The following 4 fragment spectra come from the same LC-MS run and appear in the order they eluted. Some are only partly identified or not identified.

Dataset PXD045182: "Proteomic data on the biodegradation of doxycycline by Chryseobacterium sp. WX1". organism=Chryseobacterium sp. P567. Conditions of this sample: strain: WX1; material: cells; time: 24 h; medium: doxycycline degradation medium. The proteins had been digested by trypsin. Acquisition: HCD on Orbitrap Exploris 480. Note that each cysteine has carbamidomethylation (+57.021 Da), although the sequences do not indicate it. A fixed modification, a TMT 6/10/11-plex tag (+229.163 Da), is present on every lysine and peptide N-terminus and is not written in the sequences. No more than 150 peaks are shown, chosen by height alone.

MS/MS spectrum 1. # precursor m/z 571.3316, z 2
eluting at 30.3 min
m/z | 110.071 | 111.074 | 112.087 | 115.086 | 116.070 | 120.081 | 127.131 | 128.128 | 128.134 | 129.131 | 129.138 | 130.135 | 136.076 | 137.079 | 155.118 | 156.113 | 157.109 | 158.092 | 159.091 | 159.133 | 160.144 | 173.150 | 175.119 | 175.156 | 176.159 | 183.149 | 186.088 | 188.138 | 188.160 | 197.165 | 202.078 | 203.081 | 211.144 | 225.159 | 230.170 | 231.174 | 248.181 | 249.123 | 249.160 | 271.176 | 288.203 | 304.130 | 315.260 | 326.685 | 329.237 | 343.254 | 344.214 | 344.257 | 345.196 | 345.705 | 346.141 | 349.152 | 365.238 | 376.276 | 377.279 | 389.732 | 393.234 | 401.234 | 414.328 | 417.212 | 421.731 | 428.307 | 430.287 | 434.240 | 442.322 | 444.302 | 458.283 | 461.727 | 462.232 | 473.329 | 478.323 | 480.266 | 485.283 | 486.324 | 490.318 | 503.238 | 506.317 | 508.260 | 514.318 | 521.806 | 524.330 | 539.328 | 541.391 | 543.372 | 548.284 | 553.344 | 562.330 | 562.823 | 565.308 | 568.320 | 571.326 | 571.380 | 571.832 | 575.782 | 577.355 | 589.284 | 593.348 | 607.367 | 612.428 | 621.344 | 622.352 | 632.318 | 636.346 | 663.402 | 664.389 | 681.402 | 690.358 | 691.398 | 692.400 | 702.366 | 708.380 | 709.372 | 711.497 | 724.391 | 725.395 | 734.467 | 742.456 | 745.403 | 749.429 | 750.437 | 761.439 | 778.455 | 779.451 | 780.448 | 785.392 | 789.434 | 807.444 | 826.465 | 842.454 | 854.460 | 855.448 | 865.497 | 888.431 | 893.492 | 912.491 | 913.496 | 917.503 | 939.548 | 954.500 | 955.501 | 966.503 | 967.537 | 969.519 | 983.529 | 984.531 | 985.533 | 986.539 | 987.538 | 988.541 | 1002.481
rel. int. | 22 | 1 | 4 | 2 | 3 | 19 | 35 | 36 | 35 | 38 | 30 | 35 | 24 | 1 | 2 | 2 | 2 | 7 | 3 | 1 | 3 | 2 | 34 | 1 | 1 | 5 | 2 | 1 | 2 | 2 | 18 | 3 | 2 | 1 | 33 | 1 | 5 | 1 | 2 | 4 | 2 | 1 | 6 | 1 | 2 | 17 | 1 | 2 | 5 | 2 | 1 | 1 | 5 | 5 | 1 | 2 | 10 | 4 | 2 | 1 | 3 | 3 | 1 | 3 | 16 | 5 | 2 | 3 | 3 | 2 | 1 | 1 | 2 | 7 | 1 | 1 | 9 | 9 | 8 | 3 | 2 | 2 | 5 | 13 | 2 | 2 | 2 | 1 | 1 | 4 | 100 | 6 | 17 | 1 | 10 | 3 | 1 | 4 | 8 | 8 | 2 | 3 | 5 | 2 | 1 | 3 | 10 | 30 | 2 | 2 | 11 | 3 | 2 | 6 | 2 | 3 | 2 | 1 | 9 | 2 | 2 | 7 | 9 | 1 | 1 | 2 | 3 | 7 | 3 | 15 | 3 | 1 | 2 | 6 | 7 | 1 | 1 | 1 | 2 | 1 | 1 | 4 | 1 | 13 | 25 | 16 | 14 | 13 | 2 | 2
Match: YIANYLR
Estimated confidence: 70%
Alternatives: nothing close
Matched peaks: reporter ion (129.131), reporter ion (128.128), reporter ion (127.131), reporter ion (128.134), reporter ion (130.135), y1 (175.119), cleaved tag (230.170), reporter ion (129.138), b4 (691.398), imm Y (136.076), b5 (854.460), b3 (577.355), b1 (393.234), b2 (506.317), y6 (749.429), y1-NH3 (158.092), a5 (826.465), y5 (636.346), a1 (365.238), b6 (967.537), imm R-NH3 (112.087), y2-NH3 (271.176), y3-NH3 (434.240), int IANY (462.232), b4 13C (692.400), a4 (663.402), y4-NH3 (548.284), y2 (288.203), y1-H2O (157.109), y6 13C (750.437), prec-H2O(2+) (562.330), cleaved tag 13C (231.174), imm Y 13C (137.079), a6 (939.548), a2 (478.323), int ANY (349.152), prec-NH3(2+) (562.823), y4 (565.308)

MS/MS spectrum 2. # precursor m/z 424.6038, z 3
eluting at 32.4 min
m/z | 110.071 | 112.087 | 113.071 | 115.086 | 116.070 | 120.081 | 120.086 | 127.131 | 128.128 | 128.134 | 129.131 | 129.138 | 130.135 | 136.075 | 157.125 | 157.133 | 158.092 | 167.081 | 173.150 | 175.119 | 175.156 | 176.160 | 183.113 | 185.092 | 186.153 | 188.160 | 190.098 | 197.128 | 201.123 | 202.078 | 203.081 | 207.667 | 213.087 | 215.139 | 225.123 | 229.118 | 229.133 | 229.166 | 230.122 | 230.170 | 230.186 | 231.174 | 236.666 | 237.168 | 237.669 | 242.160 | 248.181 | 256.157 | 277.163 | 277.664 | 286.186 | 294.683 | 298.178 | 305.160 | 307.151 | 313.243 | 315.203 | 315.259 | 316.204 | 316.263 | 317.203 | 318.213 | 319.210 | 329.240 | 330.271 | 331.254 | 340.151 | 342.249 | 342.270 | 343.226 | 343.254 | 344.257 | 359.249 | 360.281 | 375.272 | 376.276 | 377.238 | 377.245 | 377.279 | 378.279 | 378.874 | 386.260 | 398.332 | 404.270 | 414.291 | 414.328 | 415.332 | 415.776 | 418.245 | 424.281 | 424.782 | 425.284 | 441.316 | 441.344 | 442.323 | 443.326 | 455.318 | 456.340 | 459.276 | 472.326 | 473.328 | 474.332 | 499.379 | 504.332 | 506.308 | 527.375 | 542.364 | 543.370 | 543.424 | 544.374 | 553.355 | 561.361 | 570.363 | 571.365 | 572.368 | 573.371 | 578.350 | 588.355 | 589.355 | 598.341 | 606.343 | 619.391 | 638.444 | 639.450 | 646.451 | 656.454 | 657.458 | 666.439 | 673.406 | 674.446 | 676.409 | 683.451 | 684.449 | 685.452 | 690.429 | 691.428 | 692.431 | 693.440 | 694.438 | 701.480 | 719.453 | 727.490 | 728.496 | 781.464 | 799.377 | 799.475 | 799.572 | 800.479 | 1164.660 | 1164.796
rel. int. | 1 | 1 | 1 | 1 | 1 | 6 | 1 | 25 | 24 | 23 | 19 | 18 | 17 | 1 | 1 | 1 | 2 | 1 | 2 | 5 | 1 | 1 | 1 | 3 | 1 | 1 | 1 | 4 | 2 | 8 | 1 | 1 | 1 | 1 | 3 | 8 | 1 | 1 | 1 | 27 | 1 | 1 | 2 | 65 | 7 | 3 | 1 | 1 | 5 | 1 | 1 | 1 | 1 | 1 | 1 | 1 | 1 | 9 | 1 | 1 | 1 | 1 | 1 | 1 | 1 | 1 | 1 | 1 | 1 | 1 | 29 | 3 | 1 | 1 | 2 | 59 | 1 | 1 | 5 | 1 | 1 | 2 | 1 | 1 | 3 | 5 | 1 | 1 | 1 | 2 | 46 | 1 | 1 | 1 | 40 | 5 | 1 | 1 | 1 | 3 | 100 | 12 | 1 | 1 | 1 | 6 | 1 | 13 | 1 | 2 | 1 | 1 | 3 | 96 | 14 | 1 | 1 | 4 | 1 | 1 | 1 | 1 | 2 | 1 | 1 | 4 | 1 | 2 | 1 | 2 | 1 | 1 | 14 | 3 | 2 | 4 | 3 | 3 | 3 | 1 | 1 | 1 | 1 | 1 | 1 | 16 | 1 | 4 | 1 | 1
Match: LVELDPK
Estimated confidence: 85%
Alternatives: nothing close
Mods: only the fixed ones | Formula: C53[13C]8H104N10[15N]2O16 | Order not fixed by the main ion series: none
Matched peaks: y2 (473.328), b3 (571.365), y2(2+) (237.168), y1 (376.276), b2 (442.323), b1 (343.254), cleaved tag (230.170), reporter ion (127.131), reporter ion (128.128), reporter ion (128.134), reporter ion (129.131), reporter ion (129.138), reporter ion (130.135), b5 (799.475), b4 (684.449), b3 13C (572.368), a3 (543.370), y2 13C (474.332), a1 (315.259), int VE (229.118), y2(2+) 13C (237.669), y1 13C (377.279), b2 13C (443.326), a2 (414.328), b5 13C (800.479), y3 (588.355), a4 (656.454), b4 13C (685.452), b1 13C (344.257), int DP-CO (185.092), b4-H2O (666.439), a3 13C (544.374), int VE-CO (201.123), y3(2+) (294.683), b5-H2O (781.464), y1-NH3 (359.249), b3-H2O (553.355), cleaved tag 13C (231.174), y2-H2O (455.318), a1 13C (316.263), a2 13C (415.332), y3 13C (589.355), b3 13C2 (573.371), int VE 13C (230.122), a4 13C (657.458), int DP (213.087), y1 13C2 (378.279)

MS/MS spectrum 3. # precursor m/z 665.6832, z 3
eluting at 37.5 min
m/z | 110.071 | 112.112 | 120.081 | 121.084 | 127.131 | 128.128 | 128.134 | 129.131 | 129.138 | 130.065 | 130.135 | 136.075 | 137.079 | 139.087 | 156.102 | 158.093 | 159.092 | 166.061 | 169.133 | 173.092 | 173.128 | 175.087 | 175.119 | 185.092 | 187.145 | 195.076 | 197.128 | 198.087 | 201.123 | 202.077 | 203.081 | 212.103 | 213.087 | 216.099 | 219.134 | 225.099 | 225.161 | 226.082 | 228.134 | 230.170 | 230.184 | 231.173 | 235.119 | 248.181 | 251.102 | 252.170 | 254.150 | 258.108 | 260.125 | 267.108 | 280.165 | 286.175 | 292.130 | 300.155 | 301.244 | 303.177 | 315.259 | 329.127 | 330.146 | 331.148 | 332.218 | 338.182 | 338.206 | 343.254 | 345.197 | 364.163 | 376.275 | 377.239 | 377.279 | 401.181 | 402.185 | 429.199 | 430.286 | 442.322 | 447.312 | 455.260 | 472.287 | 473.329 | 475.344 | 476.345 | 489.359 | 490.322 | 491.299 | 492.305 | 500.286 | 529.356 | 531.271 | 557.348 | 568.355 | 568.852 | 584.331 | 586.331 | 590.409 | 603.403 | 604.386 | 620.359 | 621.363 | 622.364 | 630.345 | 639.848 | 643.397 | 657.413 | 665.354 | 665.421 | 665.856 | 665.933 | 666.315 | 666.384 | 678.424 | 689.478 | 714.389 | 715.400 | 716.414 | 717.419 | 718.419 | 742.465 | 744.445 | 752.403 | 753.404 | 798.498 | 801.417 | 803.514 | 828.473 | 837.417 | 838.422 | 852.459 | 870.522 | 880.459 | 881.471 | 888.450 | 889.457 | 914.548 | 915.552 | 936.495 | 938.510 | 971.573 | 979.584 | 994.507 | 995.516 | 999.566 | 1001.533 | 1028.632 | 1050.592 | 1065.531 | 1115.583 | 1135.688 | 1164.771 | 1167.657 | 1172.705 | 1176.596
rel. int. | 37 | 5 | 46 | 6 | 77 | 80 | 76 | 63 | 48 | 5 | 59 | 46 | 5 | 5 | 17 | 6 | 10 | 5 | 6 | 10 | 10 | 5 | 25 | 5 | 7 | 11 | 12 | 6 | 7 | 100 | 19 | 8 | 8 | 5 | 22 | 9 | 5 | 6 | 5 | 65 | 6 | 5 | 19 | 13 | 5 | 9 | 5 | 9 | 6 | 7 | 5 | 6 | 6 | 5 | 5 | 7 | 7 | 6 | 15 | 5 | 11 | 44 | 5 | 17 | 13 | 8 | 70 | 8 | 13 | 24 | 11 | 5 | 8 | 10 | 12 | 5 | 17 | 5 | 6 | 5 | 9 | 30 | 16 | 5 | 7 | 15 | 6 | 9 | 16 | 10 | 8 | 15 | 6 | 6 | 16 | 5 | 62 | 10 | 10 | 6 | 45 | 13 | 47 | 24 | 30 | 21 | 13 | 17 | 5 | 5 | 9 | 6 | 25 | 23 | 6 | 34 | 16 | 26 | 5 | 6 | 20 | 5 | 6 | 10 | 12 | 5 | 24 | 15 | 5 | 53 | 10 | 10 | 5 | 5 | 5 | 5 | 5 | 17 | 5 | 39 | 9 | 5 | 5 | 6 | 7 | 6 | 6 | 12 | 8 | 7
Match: FIMMQNLSSQNPSIR
Estimated confidence: 99%
Alternatives: nothing close
Mods: only the fixed ones | Formula: C83[13C]4H144N23[15N]O25S2 | Order not fixed by the main ion series: P12-I14
Matched peaks: reporter ion (128.128), reporter ion (127.131), reporter ion (128.134), cleaved tag (230.170), reporter ion (129.131), b3 (621.363), reporter ion (130.135), y8 (888.450), reporter ion (129.138), imm F (120.081), b2 (490.322), b4 (752.403), y1 (175.119), y7 (801.417), b6 (994.507), y4 (472.287), b5 (880.459), y5 (586.331), b3 13C (622.364), y8 13C (889.457), y6 (714.389), y9 (1001.533), b1 (377.239), y10 (1115.583), b8-H2O (1176.596), imm F 13C (121.084), y1-NH3 (158.093), cleaved tag 13C (231.173), y4-NH3 (455.260), b6 13C (995.516), b4 13C (753.404), y4-NH3(2+) (228.134)

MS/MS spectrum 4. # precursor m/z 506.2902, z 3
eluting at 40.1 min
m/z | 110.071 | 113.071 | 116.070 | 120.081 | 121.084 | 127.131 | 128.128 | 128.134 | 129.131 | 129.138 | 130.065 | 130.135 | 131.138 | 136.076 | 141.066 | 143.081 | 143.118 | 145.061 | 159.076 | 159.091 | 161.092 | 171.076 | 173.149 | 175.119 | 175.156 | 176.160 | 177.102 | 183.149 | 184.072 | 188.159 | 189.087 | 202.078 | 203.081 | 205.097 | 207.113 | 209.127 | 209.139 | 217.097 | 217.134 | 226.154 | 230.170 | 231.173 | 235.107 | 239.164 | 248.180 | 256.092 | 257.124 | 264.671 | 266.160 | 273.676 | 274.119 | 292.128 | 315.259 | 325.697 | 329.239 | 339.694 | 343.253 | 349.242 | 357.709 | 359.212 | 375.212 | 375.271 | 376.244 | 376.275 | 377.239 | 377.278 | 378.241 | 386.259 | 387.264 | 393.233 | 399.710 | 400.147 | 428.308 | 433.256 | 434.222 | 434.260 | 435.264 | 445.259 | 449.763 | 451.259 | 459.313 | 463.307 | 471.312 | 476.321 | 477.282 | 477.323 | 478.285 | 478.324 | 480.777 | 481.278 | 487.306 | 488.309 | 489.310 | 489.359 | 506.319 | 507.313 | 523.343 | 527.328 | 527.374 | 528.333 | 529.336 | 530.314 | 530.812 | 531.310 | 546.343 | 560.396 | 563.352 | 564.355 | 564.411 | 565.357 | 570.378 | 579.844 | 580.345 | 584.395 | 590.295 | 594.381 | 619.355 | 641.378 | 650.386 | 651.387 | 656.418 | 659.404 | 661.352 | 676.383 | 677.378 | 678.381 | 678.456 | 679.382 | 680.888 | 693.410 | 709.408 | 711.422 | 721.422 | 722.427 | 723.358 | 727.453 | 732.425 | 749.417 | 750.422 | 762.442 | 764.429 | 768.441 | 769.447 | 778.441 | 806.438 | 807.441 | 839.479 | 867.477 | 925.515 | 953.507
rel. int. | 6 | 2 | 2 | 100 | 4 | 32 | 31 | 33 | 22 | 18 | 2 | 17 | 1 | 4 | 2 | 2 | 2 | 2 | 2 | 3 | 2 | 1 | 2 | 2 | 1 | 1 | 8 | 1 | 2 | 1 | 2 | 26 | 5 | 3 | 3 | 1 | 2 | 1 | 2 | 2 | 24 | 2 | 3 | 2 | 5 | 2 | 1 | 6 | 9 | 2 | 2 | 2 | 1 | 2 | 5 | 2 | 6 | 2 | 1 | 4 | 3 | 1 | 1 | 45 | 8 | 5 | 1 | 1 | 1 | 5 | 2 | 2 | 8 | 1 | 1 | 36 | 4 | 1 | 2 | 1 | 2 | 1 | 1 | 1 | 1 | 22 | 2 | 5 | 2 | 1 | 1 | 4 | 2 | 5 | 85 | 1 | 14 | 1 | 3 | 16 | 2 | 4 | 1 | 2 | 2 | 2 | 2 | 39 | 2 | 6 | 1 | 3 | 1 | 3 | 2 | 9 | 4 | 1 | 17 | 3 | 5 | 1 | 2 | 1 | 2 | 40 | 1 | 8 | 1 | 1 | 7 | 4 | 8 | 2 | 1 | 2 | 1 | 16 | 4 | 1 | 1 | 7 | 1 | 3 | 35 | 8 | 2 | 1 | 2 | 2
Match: not identified